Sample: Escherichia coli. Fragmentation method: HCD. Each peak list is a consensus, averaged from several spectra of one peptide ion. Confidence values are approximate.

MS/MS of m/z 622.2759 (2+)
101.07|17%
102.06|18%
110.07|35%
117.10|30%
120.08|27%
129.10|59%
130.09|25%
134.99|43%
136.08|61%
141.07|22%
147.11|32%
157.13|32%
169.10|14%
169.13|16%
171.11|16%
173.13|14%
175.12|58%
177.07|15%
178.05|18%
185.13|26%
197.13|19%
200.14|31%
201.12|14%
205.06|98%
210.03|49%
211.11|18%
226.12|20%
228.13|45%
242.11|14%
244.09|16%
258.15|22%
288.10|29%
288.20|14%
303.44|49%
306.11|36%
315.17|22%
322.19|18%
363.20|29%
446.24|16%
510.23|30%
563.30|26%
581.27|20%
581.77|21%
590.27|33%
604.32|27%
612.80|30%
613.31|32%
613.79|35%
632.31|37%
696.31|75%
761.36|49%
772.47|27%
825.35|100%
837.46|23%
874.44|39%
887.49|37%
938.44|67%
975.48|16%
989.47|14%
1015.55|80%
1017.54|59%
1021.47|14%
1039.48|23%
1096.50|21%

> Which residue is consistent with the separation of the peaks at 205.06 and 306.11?
That is a gap of 101.05, so it matches threonine (T) (residue mass 101.05).

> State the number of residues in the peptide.
Number of residues: 10.

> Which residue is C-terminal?
Arginine, R.

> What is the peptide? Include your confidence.
M[Oxidation]GTIEWM[Oxidation]STR
ID confidence: 99%

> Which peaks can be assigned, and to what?
175.12 is y1, 363.20 is y3, 510.23 is y4, 696.31 is y5, 825.35 is y6, 938.44 is y7, 1039.48 is y8, 1096.50 is y9, 205.06 is b2, 306.11 is b3, 446.24 is y4-CH4SO, 632.31 is y5-CH4SO, 761.36 is y6-CH4SO, 874.44 is y7-CH4SO, 975.48 is y8-CH4SO, 1021.47 is y8-H2O, 141.07 is b2-CH4SO, 242.11 is b3-CH4SO, 288.10 is b3-H2O, 177.07 is a2, 590.27 is p-CH4SO++, 102.06 is imm E

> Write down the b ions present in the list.
b2 and b3.

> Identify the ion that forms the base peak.
m/z 825.35, ion y6, the last 6 residues (EWMSTR), charge 1+.

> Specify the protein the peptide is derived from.
Pyruvate dehydrogenase [ubiquinone] (poxB, P07003), residues 39 to 48.

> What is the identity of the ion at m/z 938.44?
m/z 938.44 corresponds to y7, i.e. the last 7 residues (IEWMSTR), charge 1+.